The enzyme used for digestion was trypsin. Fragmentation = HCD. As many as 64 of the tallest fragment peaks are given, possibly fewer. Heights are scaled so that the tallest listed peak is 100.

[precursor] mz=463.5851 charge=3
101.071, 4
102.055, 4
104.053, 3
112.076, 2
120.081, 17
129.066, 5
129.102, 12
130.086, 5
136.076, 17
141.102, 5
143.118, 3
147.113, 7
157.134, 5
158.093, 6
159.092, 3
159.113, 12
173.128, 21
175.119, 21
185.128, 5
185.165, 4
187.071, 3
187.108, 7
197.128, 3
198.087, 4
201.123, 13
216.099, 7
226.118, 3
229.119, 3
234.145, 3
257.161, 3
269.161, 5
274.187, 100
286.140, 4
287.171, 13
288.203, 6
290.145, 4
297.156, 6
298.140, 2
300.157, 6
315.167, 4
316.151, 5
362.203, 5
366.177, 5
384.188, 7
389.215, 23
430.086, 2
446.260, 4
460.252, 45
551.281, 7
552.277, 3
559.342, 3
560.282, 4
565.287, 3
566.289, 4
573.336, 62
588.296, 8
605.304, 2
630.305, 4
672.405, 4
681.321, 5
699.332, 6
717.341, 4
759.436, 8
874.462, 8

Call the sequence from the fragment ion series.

The precursor has m/z 463.5851 and charge 3+, which gives a neutral mass of 1387.733 Da.

y series, reading in from the C-terminus, initial value water plus a proton (19.018):
y1 175.119: +156.101 = R
y2 274.187: +99.068 = V
y3 389.215: +115.028 = D
y4 460.252: +71.037 = A
y5 573.336: +113.084 = L/I
y6 672.405: +99.069 = V
y7 759.436: +87.031 = S
y8 874.462: +115.026 = D
From the last y ion to the intact peptide (MH+): 514.28 = unidentified residues

Stepping through the b ions from the N-terminus, beginning from a proton (1.007):
b ion 129.066: +128.059 = possibly Q, or A + G
b ion 216.099: +87.033 = S
b ion 315.167: +99.068 = V
b ion 630.305: +315.138 = possibly E + W
b ion 717.341: +87.036 = S

Across the two ladders, b 315.167 to the complement of y 874.462: 200.12 = possibly L/I + S, or T + V

Result: (128.059 Da)SV(200.12 Da)DSVLADVR, incomplete where a mass is shown. I and L are not distinguished.

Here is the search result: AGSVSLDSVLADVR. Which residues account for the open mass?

AG weighs 128.059, for the gap of 128.059.
SL weighs 200.116, for the gap of 200.12.
Total: 1387.731 Da calculated, 1387.733 Da from the precursor.

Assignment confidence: very strong, 99%
Ions assigned: 175.119 -> y1, 274.187 -> y2, 389.215 -> y3, 460.252 -> y4, 573.336 -> y5, 287.171 -> y5^2, 672.405 -> y6, 759.436 -> y7, 874.462 -> y8, 129.066 -> b2, 216.099 -> b3, 315.167 -> b4, 630.305 -> b7, 717.341 -> b8, 158.093 -> y1-NH3, 257.161 -> y2-NH3, 198.087 -> b3-H2O, 297.156 -> b4-H2O, 384.188 -> b5-H2O, 699.332 -> b8-H2O, 101.071 -> a2, 157.134 -> internal LA-CO, 159.113 -> internal SV-CO, 173.128 -> internal SL-CO, 185.128 -> internal LA, 187.071 -> internal AD, 187.108 -> internal SV, 201.123 -> internal SL, 229.119 -> internal LD, 286.140 -> internal ADV, 298.140 -> internal SLD-H2O, 300.157 -> internal LAD, 316.151 -> internal SLD